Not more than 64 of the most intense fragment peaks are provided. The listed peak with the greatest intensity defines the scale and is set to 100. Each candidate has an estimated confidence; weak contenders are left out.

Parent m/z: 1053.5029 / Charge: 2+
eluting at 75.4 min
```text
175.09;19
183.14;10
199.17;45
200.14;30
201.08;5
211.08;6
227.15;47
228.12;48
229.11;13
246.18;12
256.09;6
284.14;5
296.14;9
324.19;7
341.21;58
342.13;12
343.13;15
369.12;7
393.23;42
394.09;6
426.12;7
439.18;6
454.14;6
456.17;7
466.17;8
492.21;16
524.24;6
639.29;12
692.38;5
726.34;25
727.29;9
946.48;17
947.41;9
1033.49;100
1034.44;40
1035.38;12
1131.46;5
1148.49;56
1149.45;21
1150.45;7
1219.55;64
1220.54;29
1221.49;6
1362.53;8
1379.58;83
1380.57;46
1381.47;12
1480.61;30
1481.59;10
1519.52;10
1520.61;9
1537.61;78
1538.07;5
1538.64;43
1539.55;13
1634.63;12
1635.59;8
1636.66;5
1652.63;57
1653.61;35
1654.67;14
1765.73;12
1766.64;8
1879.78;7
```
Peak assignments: -
Candidate peptides: not identified
Observed mass: 2104.991 Da

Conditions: Protease: trypsin. Fragmentation was done with HCD. Fragments were measured at unit resolution, so match them within 0.5 m/z.